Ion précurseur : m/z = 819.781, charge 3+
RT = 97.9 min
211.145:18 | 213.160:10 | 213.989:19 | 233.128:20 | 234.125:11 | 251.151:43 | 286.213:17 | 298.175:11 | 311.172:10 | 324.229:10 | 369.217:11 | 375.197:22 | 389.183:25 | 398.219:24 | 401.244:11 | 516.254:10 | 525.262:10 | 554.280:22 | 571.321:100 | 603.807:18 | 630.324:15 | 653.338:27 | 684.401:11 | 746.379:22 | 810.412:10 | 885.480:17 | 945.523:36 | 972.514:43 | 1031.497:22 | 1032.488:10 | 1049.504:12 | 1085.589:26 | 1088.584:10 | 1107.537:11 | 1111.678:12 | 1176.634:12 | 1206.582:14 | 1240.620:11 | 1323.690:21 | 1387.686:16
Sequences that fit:
1. K(lac)LSNSSSSVSPLILSSNLPVNNK (40%)
2. something else (60%)
Precursor neutral mass: 2456.321 Da
Ions assigned: 375.20 (y3), 571.32 (y5), 684.40 (y6), 885.48 (y8), 972.51 (y9), 1085.59 (y10), 401.24 (b3), 1049.50 (b10), 525.26 (b10^2), 630.32 (b12^2), 1031.50 (b10-H2O), 1032.49 (b10-NH3), 516.25 (b10-H2O^2), 286.21 (a2), 211.15 (int PL), 298.18 (int SPL), 311.17 (int PVN), 324.23 (int PLI)

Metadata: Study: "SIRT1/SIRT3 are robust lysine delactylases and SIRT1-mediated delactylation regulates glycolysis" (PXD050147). The sample originates from Homo sapiens. Sample details: strain: HepG2; material: cells; health: hepatoblastoma; genotype: SIRT1 knockout; extract: lysine lactylation peptide enrichment (pan anti-Kla). Protein digestion was performed with trypsin. MS2 spectra: HCD, acquired on Q Exactive HF.